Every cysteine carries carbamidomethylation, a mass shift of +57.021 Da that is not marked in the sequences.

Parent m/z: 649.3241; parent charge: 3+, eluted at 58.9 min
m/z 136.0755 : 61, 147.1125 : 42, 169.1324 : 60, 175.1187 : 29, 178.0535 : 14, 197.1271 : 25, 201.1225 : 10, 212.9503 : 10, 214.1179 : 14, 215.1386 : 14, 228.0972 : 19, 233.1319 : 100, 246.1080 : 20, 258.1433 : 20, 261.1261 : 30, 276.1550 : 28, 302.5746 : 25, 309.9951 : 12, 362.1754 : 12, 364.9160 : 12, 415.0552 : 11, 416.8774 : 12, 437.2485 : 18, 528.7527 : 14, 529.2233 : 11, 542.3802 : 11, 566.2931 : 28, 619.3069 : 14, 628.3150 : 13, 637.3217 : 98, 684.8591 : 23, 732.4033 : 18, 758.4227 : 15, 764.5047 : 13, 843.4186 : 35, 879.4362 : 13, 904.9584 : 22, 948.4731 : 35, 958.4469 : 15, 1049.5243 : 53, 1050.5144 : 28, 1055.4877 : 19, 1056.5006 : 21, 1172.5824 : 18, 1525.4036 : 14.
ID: M(+15.99)LTTDLSLRFDPTYEK [0.90]
Elemental formula: C86H136N20O29S
Calculated mass: 1944.9503 Da
Precursor mass error: +0.1 ppm
Protein: Catalase-peroxidase (katG, A0A1L9UU10)
Residues whose order the peaks leave open: M1-L2, T4-D5, S7-D11, P12-Y14
Peak identities:
y1: 147.1125
y2: 276.1550
y5: 637.3217
y10++: 628.3150
y11++: 684.8591
y14++: 843.4186
b2: 261.1261
b3: 362.1754
y2-H2O: 258.1433
y5-H2O: 619.3069
b2-CH4SO: 197.1271
a2: 233.1319
int. LS: 201.1225
int. LT: 215.1386
imm Y: 136.0755

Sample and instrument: The sample was sourced from Aspergillus brasiliensis CBS 101740. Enzymatic digestion was performed using trypsin. Source instrument: Q Exactive HF.